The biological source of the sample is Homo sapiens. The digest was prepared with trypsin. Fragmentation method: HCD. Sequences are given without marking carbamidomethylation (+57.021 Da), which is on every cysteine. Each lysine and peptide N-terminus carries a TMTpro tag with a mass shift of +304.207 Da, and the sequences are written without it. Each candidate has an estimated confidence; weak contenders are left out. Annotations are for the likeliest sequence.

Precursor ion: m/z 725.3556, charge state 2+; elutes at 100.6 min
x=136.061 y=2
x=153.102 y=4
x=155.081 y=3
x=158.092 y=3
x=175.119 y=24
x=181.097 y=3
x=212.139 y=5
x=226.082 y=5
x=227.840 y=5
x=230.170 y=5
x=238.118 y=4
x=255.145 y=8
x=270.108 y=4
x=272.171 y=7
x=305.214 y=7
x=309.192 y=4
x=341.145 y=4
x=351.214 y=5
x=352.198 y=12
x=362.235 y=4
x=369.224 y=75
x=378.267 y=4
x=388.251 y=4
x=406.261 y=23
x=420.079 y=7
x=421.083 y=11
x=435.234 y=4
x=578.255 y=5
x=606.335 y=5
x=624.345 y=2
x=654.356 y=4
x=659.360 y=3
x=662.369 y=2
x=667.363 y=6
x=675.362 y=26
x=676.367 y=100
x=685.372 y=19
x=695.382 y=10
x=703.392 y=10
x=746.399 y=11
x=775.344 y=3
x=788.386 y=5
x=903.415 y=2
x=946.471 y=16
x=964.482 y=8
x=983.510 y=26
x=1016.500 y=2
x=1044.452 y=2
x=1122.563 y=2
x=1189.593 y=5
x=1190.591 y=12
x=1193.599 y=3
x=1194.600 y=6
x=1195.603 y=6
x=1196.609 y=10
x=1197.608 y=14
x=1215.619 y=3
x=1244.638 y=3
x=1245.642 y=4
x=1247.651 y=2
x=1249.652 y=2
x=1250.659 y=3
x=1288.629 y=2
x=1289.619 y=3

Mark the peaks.
155.081 internal-PG
158.092 y(1)-17
175.119 y(1)
255.145 y(2)-17
270.108 internal-PGD
272.171 y(2)
305.214 whole tag
341.145 internal-PGDA
351.214 y(3)-18
352.198 y(3)-17
369.224 y(3)
378.267 a(1)
406.261 b(1)
606.335 y(6)-98
675.362 b(4)
676.367 p-98^2
746.399 b(5)
775.344 y(7)
946.471 y(10)-98
983.510 b(8)-98
1044.452 y(10)

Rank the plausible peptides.
TPGDAPGT[Phospho]PPR
Conf.: near certain